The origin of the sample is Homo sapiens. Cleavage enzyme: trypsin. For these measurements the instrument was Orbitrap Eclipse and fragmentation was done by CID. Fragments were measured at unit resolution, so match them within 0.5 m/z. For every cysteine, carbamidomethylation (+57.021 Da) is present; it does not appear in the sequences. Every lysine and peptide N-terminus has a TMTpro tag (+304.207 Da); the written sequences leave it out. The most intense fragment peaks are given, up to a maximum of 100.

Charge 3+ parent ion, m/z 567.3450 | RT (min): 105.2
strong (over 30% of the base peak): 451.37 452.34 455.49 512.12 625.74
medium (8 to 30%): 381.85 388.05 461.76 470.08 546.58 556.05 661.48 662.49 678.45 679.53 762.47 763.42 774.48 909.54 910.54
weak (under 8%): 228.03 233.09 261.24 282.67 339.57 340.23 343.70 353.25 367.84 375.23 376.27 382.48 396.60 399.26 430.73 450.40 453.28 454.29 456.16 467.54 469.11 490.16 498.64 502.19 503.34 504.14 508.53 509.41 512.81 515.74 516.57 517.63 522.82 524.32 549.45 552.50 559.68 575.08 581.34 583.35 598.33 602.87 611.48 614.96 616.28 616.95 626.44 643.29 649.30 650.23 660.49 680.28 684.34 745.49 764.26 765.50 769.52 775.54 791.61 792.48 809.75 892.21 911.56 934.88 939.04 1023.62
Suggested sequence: SQEIFLNLK - 0.99
Formula: C66[13C]14H132N14[15N]4O21; Cleavages seen: 5 of 8; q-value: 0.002; Taxon: Homo sapiens
Peak identities: b(4)++ (381.85) | y(1) (451.37) | y(1) isotope (452.34) | b(5)++ (455.49) | y(5)++ (470.08) | b(6)++ (512.12) | b(8)++ (625.74) | b(3) (649.30) | y(3)-H2O (660.49) | y(3)-NH3 (661.48) | y(3) (678.45) | b(4) (762.47) | b(5) (909.54)